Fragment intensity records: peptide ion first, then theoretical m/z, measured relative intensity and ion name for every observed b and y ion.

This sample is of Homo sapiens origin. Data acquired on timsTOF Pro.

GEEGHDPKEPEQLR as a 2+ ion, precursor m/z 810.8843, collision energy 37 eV
416.262	350	y3+
510.194	280	b5+
625.221	999	b6+
642.357	777	y5+
771.400	146	y6+
850.369	222	b8+
899.495	386	y7+
979.412	123	b9+
996.547	391	y8+
1111.574	403	y9+
1205.507	240	b11+
1248.633	64	y10+
1446.650	280	b13+

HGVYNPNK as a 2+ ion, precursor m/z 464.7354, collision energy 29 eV
195.088	283	b2+
261.156	449	y2+
294.156	608	b3+
358.208	165	y3+
457.219	255	b4+
472.251	121	y4+
571.262	999	b5+
635.315	73	y5+
668.315	115	b6+
734.383	80	y6+
791.405	35	y7+

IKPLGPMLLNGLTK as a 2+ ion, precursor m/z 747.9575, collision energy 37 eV
242.186	718	b2+
248.160	640	y2+
339.239	999	b3+
361.245	952	y3+
452.323	343	b4+
509.345	765	b5+
532.309	172	y5+
645.393	827	y6+
758.477	968	y7+
889.518	156	y8+
963.606	172	b9+
986.570	156	y9+
1043.592	375	y10+
1253.729	156	y12+

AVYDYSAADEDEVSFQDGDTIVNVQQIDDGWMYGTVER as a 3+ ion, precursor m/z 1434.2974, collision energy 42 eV
304.162	418	y2+
403.230	999	y3+
449.203	606	b4+
504.278	500	y4+
561.299	975	y5+
612.266	893	b5+
699.298	188	b6+
724.362	876	y6+
770.336	205	b7+
785.354	369	y13++
841.373	82	b8+
849.383	794	y14++
855.403	426	y7+
898.917	393	y15++
955.939	164	y16++
956.400	475	b9+
1005.473	344	y17++
1041.482	197	y8+
1062.015	328	y18++
1098.504	311	y9+
1112.539	360	y19++
1170.052	279	y20++
1198.563	377	y21++
1213.531	270	y10+
1256.076	491	y22++
1320.106	213	y23++
1328.558	180	y11+
1329.512	360	b12+
1393.640	516	y24++
1428.580	418	b13+
1437.156	213	y25++
1441.642	90	y12+
1486.690	213	y26++
1551.211	172	y27++
1662.681	369	b15+
1697.759	442	y14+

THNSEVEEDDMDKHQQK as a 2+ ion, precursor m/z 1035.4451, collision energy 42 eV
239.114	488	b2+
403.230	977	y3+
569.231	688	b5+
668.384	222	y5+
926.385	999	b8+
1156.439	222	b10+

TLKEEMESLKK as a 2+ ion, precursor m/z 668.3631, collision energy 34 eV
472.277	717	b4+
475.324	673	y4+
601.319	500	b5+
604.366	977	y5+
732.360	586	b6+
735.407	521	y6+
864.450	500	y7+
948.434	999	b8+
993.492	239	y8+

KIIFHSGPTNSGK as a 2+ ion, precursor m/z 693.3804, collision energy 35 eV
291.166	137	y3+
355.270	753	b3+
405.209	370	y4+
502.339	575	b4+
506.257	315	y5+
603.310	985	y6+
639.398	698	b5+
660.331	999	y7+
726.430	315	b6+
747.363	985	y8+
783.451	739	b7+
884.422	671	y9+
981.552	137	b9+
1031.490	301	y10+
1095.595	315	b10+
1144.575	342	y11+
1239.648	150	b12+

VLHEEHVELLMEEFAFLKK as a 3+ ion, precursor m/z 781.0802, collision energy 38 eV
240.134	137	b4++
275.208	251	y2+
350.219	219	b3+
373.185	222	b6++
388.292	147	y3+
422.719	434	b7++
441.758	271	y7++
479.261	264	b4+
487.241	783	b8++
535.360	170	y4+
543.783	999	b9++
571.799	235	y9++
600.325	385	b10++
606.397	340	y5+
608.304	258	b5+
628.341	134	y10++
665.845	281	b11++
684.883	212	y11++
730.366	202	b12++
745.363	33	b6+
749.405	268	y12++
753.466	307	y6+
794.887	193	b13++
798.939	104	y13++
844.431	166	b7+
867.468	170	y14++
868.422	186	b14++
882.508	385	y7+
903.940	166	b15++
931.990	160	y15++
973.474	180	b8+
977.474	78	b16++
996.511	229	y16++
1011.551	196	y8+
1034.016	147	b17++
1065.040	134	y17++
1086.558	183	b9+
1121.583	72	y18++
1142.591	431	y9+
1199.642	160	b10+
1255.676	131	y10+
1368.760	33	y11+
1497.802	72	y12+